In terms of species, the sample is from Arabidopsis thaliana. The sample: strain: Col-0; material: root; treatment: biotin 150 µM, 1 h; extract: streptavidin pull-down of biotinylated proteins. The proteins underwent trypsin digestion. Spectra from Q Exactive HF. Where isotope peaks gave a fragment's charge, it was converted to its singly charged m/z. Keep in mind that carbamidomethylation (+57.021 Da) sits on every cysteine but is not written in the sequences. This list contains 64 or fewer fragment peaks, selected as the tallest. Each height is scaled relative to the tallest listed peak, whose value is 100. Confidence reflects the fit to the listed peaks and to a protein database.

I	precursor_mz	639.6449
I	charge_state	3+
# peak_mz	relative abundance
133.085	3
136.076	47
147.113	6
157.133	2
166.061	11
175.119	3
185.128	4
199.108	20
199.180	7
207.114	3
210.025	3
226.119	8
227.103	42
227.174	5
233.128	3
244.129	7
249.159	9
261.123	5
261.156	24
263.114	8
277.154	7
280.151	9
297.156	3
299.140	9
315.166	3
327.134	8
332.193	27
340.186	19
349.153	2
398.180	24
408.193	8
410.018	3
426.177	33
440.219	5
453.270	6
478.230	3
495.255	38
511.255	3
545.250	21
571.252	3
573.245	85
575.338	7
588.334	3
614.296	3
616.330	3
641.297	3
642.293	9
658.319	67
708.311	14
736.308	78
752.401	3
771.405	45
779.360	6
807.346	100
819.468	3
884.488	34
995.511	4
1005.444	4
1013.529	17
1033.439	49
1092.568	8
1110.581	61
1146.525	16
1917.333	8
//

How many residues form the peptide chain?
Residue count: 15.

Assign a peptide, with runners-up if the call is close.
[+27.9949]-HPYFYAPELLYYANK, good

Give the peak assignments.
136.076 = Imm-Y, 147.113 = y1, 166.061 = b1, 199.108 = internal PE-CO, 199.180 = internal LL-CO, 227.103 = internal PE, 227.174 = internal LL, 233.128 = internal PY-CO, 244.129 = y2-NH3, 249.159 = internal LY-CO, 261.123 = internal PY, 261.156 = y2, 263.114 = b2, 277.154 = internal LY, 299.140 = internal YY-CO, 315.166 = y3-NH3, 327.134 = internal YY, 332.193 = y3, 340.186 = internal PEL, 349.153 = internal YAN, 398.180 = a3, 408.193 = internal PYF, 426.177 = b3, 440.219 = internal LYY, 453.270 = internal PELL, 478.230 = y4-NH3, 495.255 = y4, 511.255 = internal LYYA, 545.250 = a4, 571.252 = internal PYFY, 573.245 = b4, 616.330 = internal PELLY, 641.297 = y5-NH3, 642.293 = internal PYFYA, 658.319 = y5, 708.311 = a5, 736.308 = b5, 771.405 = y6, 807.346 = b6, 884.488 = y7, 995.511 = y8-H2O, 1005.444 = a8, 1013.529 = y8, 1033.439 = b8, 1092.568 = y9-H2O, 1110.581 = y9, 1146.525 = b9

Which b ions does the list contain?
b1, b2, b3, b4, b5, b6, b8 and b9.